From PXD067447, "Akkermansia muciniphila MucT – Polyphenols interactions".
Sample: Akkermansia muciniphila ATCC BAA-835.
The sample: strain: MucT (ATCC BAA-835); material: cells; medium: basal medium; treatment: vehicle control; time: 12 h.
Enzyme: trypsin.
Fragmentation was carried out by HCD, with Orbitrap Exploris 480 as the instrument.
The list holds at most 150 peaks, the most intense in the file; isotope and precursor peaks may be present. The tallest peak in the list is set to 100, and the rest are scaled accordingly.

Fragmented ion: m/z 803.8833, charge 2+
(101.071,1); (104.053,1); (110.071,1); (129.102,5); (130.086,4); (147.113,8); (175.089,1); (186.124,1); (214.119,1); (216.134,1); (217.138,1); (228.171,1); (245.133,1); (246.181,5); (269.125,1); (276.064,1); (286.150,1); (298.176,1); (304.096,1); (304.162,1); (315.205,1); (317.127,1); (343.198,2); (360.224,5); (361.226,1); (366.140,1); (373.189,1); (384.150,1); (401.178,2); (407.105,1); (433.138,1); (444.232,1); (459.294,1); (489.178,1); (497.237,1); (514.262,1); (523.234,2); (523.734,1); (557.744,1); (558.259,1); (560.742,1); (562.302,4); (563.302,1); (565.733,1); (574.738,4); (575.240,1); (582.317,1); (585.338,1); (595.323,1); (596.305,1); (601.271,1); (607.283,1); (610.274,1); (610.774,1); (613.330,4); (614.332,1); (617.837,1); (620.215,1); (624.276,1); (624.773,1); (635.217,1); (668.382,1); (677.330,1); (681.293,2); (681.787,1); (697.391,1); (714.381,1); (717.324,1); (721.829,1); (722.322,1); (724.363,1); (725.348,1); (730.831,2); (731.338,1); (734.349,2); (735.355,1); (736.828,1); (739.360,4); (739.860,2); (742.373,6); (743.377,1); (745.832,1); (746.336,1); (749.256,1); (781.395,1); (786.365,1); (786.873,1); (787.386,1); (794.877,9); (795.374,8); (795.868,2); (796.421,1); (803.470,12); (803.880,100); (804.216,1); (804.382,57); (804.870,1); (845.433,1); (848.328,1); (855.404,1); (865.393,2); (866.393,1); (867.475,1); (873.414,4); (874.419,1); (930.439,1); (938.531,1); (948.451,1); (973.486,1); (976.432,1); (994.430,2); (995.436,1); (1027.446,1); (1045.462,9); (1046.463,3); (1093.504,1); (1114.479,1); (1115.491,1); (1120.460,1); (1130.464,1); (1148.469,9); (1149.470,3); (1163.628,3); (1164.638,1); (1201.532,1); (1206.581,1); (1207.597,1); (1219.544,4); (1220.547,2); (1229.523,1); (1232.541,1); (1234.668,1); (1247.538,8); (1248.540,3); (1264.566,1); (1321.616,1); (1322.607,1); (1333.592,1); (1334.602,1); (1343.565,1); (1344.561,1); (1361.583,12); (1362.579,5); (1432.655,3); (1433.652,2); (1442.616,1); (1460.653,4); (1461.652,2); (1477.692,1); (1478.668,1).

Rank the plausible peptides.
ERDLVEMGDCVNVK - very strong, 99%

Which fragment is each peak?
147.113 y(1) | 246.181 y(2) | 360.224 y(3) | 459.294 y(4) | 562.302 y(5) | 677.330 y(6) | 734.349 y(7) | 865.393 y(8) | 994.430 y(9) | 1093.504 y(10) | 1206.581 y(11) | 1321.616 y(12) | 739.360 y(13)^2+ | 286.150 b(2) | 401.178 b(3) | 514.262 b(4) | 613.330 b(5) | 742.373 b(6) | 873.414 b(7) | 930.439 b(8) | 1045.462 b(9) | 523.234 b(9)^2+ | 1148.469 b(10) | 574.738 b(10)^2+ | 1247.538 b(11) | 624.276 b(11)^2+ | 1361.583 b(12) | 681.293 b(12)^2+ | 1460.653 b(13) | 730.831 b(13)^2+ | 129.102 y(1)-H2O | 130.086 y(1)-NH3 | 228.171 y(2)-H2O | 343.198 y(3)-NH3 | 717.324 y(7)-NH3 | 269.125 b(2)-NH3 | 384.150 b(3)-NH3 | 497.237 b(4)-NH3 | 595.323 b(5)-H2O | 596.305 b(5)-NH3 | 724.363 b(6)-H2O | 725.348 b(6)-NH3 | 855.404 b(7)-H2O | 1027.446 b(9)-H2O | 1130.464 b(10)-H2O | 565.733 b(10)-H2O^2+ | 1229.523 b(11)-H2O | 1343.565 b(12)-H2O | 721.829 b(13)-H2O^2+ | 722.322 b(13)-NH3^2+ | 585.338 a(5) | 714.381 a(6) | 1219.544 a(11) | 1333.592 a(12) | 1432.655 a(13) | 794.877 precursor-H2O^2+ | 803.880 precursor^2+ | 186.124 int(VN-CO) | 214.119 int(VN) | 276.064 int(GDC) | 304.096 int(MGD) | 317.127 int(CVN) | 407.105 int(MGDC) | 433.138 int(EMGD) | 104.053 imm M | 361.226 y(3) isotope | 523.734 b(9)^2+ isotope | 563.302 y(5) isotope | 575.240 b(10)^2+ isotope | 614.332 b(5) isotope | 624.773 b(11)^2+ isotope | 731.338 b(13)^2+ isotope | 735.355 y(7) isotope | 739.860 y(13)^2+ isotope | 743.377 b(6) isotope | 795.374 precursor-H2O^2+ isotope | 804.382 precursor^2+ isotope | 866.393 y(8) isotope | 874.419 b(7) isotope | 995.436 y(9) isotope | 1046.463 b(9) isotope | 1149.470 b(10) isotope | 1220.547 a(11) isotope | 1248.540 b(11) isotope | 1334.602 a(12) isotope | 1344.561 b(12)-H2O isotope | 1362.579 b(12) isotope | 1433.652 a(13) isotope | 1461.652 b(13) isotope

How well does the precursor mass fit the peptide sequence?
The computed m/z is 803.8818; the error is therefore +1.8 ppm.

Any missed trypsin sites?
1, located after R2.

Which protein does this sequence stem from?
Peptidase M42 family protein (Amuc_0867, B2UQG5), residues 156 to 169.

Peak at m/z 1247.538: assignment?
mz=1247.538; ion=b(11); description=the first 11 residues (ERDLVEMGDCV), charge 1+